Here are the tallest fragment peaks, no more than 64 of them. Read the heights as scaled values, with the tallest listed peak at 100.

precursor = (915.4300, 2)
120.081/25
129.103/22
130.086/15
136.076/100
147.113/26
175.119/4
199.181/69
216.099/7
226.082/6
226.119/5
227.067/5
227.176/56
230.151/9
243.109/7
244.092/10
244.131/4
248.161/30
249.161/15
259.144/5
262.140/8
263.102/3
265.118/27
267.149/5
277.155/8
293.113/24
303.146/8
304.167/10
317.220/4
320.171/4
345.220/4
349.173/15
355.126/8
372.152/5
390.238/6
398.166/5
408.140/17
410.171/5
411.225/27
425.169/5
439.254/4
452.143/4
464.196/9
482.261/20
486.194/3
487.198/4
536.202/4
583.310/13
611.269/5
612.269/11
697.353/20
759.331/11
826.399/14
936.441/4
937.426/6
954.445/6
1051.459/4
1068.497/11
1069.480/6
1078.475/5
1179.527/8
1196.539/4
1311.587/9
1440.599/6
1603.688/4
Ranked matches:
* LLYEDQNQENTAYTK - 0.99
Modifications: none
Calculated monoisotopic mass: 1828.8479 Da
Error: -1.4 ppm
Explained intensity: 76%
Backbone bonds with an ion: 13 of 14
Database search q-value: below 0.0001
From protein: GNAT-family acetyltransferase (PMI1838, B4EZS6)
Protein positions: 121-135
Organism: Proteus mirabilis
Interpreted peaks:
120.081/25 "unknown"
129.103/22 "y(1)-H2O"
130.086/15 "y(1)-NH3"
136.076/100 "imm Y"
147.113/26 "y(1)"
175.119/4 "unknown"
199.181/69 "a(2)"
216.099/7 "internal NT"
226.082/6 "unknown"
226.119/5 "unknown"
227.067/5 "unknown"
227.176/56 "b(2)"
230.151/9 "y(2)-H2O"
243.109/7 "internal QN"
244.092/10 "internal DQ"
244.131/4 "unknown"
248.161/30 "y(2)"
249.161/15 "internal LY-CO"
259.144/5 "unknown"
262.140/8 "unknown"
263.102/3 "unknown"
265.118/27 "internal YT"
267.149/5 "unknown"
277.155/8 "internal LY"
293.113/24 "internal YE"
303.146/8 "unknown"
304.167/10 "unknown"
317.220/4 "unknown"
320.171/4 "unknown"
345.220/4 "unknown"
349.173/15 "unknown"
355.126/8 "unknown"
372.152/5 "internal NQE"
390.238/6 "b(3)"
398.166/5 "unknown"
408.140/17 "internal YED"
410.171/5 "unknown"
411.225/27 "y(3)"
425.169/5 "unknown"
439.254/4 "unknown"
452.143/4 "unknown"
464.196/9 "unknown"
482.261/20 "y(4)"
486.194/3 "internal DQNQ"
487.198/4 "unknown"
536.202/4 "internal YEDQ"
583.310/13 "y(5)"
611.269/5 "unknown"
612.269/11 "unknown"
697.353/20 "y(6)"
759.331/11 "unknown"
826.399/14 "y(7)"
936.441/4 "y(8)-H2O"
937.426/6 "y(8)-NH3"
954.445/6 "y(8)"
1051.459/4 "y(9)-NH3"
1068.497/11 "y(9)"
1069.480/6 "unknown"
1078.475/5 "unknown"
1179.527/8 "y(10)-NH3"
1196.539/4 "y(10)"
1311.587/9 "y(11)"
1440.599/6 "unknown"
1603.688/4 "y(13)"

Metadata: Organisms in this study: Candida albicans and Proteus mirabilis HI4320. Recorded for this sample: strain: HI4320; medium: KBM cell culture medium; treatment: none (unconditioned medium); time: 5 h. The digestion used trypsin. Run on Q Exactive HF.